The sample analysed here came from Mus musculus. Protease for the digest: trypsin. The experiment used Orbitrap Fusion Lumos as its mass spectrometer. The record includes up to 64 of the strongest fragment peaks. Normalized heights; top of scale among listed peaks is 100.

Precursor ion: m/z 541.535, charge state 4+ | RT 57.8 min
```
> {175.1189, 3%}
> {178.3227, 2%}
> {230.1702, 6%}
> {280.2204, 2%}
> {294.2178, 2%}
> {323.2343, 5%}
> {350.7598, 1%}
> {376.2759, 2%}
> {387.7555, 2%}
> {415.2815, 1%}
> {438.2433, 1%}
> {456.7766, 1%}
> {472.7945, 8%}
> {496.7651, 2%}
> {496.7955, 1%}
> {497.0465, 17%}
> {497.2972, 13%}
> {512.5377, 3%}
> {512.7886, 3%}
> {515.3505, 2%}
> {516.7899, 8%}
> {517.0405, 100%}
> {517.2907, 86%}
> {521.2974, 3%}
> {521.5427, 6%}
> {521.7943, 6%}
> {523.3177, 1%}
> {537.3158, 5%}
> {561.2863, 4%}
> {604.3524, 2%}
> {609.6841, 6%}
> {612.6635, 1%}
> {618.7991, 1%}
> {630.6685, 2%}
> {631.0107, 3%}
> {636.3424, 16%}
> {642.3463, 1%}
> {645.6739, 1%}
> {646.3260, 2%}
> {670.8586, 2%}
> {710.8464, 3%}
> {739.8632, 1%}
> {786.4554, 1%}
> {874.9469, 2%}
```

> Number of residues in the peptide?
11 residues in total.

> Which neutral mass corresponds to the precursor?
2162.111 Da, the result of (m/z minus 1.00728) times 4.

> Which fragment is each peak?
175.1189: y(1) +R; 323.2343: y(3)²⁺ +LK(+229.16); 387.7555: y(4)²⁺ +E; 294.2178: b(1)²⁺ +(+229.16)-K(+229.16); 350.7598: b(2)²⁺ +L; 415.2815: b(3)²⁺ +E; 472.7945: b(4)²⁺ +D; 537.3158: b(5)²⁺ +E; 515.3505: y(2)-NH3; 496.7651: y(6)-H3PO4²⁺; 561.2863: y(7)-H3PO4²⁺; 618.7991: y(8)-H3PO4²⁺; 739.8632: y(10)-H3PO4²⁺; 646.3260: b(7)-H3PO4²⁺; 710.8464: b(8)-H3PO4²⁺; 517.0405: prec-H3PO4⁴⁺; 230.1702: intact tag; 517.2907: prec-H3PO4⁴⁺ M+1

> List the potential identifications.
* (+229.16)-K(+229.16)LEDEC(+45.99)S(+79.97)ELK(+229.16)R (very strong)

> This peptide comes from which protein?
Myosin-7 (Myh7, Q91Z83), residues 942 to 952.